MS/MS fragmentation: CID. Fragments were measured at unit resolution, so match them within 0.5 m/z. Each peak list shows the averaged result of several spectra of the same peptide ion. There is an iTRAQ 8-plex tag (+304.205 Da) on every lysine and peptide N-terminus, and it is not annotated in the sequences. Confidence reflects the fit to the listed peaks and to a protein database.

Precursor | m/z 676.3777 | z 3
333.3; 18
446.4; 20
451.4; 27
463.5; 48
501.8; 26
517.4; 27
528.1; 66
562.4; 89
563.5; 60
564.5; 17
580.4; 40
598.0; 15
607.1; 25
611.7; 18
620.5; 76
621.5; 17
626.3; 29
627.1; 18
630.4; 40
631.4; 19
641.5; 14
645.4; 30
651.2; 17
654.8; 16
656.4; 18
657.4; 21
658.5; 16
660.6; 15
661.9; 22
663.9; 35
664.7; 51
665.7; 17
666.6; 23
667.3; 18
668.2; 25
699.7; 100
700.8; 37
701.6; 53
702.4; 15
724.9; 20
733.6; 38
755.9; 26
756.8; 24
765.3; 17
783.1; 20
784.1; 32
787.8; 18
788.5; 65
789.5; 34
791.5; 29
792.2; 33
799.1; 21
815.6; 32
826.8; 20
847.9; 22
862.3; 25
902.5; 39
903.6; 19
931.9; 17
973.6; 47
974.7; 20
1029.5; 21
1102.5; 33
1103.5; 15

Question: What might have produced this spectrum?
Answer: AADLIHEASNAIALGTR
How sure: firm
Other possibilities: none found

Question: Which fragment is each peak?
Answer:
y3 333.3
y4 446.4
b6++ 463.5
y5 517.4
b7++ or y15+++ 528.1
b3 562.4
b9-H2O++ 598.0
b9++ 607.1
y12++ 620.5
y6 630.4
y6 M+1 631.4
b4-H2O 657.4
b10++ 663.9
b11++ 699.7
y7 701.6
y14++ 733.6
b12++ 755.9
b5 788.5
b5 M+1 789.5
y8 815.6
y16++ 826.8
y9 902.5
y9 M+1 903.6
y10 973.6
y10 M+1 974.7
y11 1102.5
y11 M+1 1103.5